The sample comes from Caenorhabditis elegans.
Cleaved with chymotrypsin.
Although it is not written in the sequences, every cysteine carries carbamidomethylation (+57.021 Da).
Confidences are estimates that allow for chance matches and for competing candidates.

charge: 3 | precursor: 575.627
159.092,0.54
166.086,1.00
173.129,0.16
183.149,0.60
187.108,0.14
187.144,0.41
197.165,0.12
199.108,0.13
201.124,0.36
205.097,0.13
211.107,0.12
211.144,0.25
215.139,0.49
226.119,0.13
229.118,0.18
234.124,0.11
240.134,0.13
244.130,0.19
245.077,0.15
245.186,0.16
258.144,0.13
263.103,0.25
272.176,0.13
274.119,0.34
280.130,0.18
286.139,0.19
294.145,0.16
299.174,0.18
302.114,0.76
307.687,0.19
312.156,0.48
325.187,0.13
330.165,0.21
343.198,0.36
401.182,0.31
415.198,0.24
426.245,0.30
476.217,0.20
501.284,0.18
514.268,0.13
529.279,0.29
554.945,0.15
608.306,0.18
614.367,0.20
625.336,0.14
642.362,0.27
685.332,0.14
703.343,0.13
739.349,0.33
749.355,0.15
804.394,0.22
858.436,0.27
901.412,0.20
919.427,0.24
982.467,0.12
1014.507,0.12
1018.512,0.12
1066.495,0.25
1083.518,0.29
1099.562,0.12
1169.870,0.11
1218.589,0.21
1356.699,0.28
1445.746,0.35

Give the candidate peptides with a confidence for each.
KVDWLTDKMKEANF
Confidence: very strong

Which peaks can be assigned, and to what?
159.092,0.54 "Imm-W"
166.086,1.00 "y1"
173.129,0.16 "?"
183.149,0.60 "?"
187.108,0.14 "?"
187.144,0.41 "?"
197.165,0.12 "?"
199.108,0.13 "?"
201.124,0.36 "?"
205.097,0.13 "?"
211.107,0.12 "?"
211.144,0.25 "b2-NH3"
215.139,0.49 "?"
226.119,0.13 "?"
229.118,0.18 "?"
234.124,0.11 "?"
240.134,0.13 "?"
244.130,0.19 "?"
245.077,0.15 "?"
245.186,0.16 "?"
258.144,0.13 "?"
263.103,0.25 "y2-NH3"
272.176,0.13 "?"
274.119,0.34 "?"
280.130,0.18 "y2"
286.139,0.19 "?"
294.145,0.16 "?"
299.174,0.18 "?"
302.114,0.76 "?"
307.687,0.19 "?"
312.156,0.48 "int. LTD-H2O"
325.187,0.13 "b3-H2O"
330.165,0.21 "int. LTD"
343.198,0.36 "b3"
401.182,0.31 "int. VDW"
415.198,0.24 "int. DWL"
426.245,0.30 "?"
476.217,0.20 "int. TDKM"
501.284,0.18 "a4"
514.268,0.13 "int. VDWL"
529.279,0.29 "b4"
554.945,0.15 "?"
608.306,0.18 "y5"
614.367,0.20 "a5"
625.336,0.14 "b5-NH3"
642.362,0.27 "b5"
685.332,0.14 "?"
703.343,0.13 "?"
739.349,0.33 "y6"
749.355,0.15 "y12++"
804.394,0.22 "?"
858.436,0.27 "b7"
901.412,0.20 "?"
919.427,0.24 "?"
982.467,0.12 "y8"
1014.507,0.12 "?"
1018.512,0.12 "?"
1066.495,0.25 "y9-NH3"
1083.518,0.29 "y9"
1099.562,0.12 "b9-H2O"
1169.870,0.11 "?"
1218.589,0.21 "?"
1356.699,0.28 "b11-H2O"
1445.746,0.35 "b12"

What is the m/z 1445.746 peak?
The ion b12 gives the peak at m/z 1445.746; it corresponds to the first 12 residues (KVDWLTDKMKEA), charge 1+.